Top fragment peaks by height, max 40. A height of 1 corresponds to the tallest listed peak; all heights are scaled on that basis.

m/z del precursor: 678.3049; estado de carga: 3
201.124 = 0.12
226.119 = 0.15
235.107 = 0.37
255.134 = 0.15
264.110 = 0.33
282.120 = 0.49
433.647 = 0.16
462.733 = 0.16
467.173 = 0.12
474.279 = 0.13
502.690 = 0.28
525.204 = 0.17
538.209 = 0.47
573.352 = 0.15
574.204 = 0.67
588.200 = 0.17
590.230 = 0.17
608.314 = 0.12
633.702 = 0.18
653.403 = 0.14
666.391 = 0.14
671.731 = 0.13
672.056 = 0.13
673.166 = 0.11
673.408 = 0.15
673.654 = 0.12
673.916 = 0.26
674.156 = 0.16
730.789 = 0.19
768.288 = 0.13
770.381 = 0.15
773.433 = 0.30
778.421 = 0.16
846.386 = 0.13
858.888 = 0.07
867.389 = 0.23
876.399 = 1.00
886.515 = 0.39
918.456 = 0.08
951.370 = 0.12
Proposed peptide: SGHPGAPMGMADIAEVLWR plus a calcium ion in place of two protons (+37.947 Da), site not determined (prob. 40%); or none of these (prob. 60%)
Measured neutral mass: 2031.893 Da
Matched peaks:
201.124 = 0.12 unassigned
226.119 = 0.15 internal PGA
235.107 = 0.37 unassigned
255.134 = 0.15 unassigned
264.110 = 0.33 b3-H2O
282.120 = 0.49 b3
433.647 = 0.16 unassigned
462.733 = 0.16 unassigned
467.173 = 0.12 unassigned
474.279 = 0.13 y3
502.690 = 0.28 unassigned
525.204 = 0.17 unassigned
538.209 = 0.47 unassigned
573.352 = 0.15 y4
574.204 = 0.67 b12(2+)
588.200 = 0.17 unassigned
590.230 = 0.17 unassigned
608.314 = 0.12 unassigned
633.702 = 0.18 unassigned
653.403 = 0.14 unassigned
666.391 = 0.14 unassigned
671.731 = 0.13 unassigned
672.056 = 0.13 unassigned
673.166 = 0.11 unassigned
673.408 = 0.15 unassigned
673.654 = 0.12 unassigned
673.916 = 0.26 unassigned
674.156 = 0.16 unassigned
730.789 = 0.19 b15(2+)
768.288 = 0.13 unassigned
770.381 = 0.15 unassigned
773.433 = 0.30 y6
778.421 = 0.16 unassigned
846.386 = 0.13 unassigned
858.888 = 0.07 unassigned
867.389 = 0.23 y16-H2O(2+)
876.399 = 1.00 y16(2+)
886.515 = 0.39 y7
918.456 = 0.08 unassigned
951.370 = 0.12 unassigned

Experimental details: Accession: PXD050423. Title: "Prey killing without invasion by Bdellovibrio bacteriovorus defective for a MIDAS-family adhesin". Experimental condition: organism: Escherichia coli prey with Bdellovibrio bacteriovorus predator; strain: B. bacteriovorus HD100 Δbd0875 on E. coli S17-1; material: empty bdelloplasts enriched by Percoll gradient; genotype: predator deletion of bd0875 (MIDAS adhesin). Peptides were produced with trypsin as the protease. Instrument: Q Exactive (fragmentation by HCD).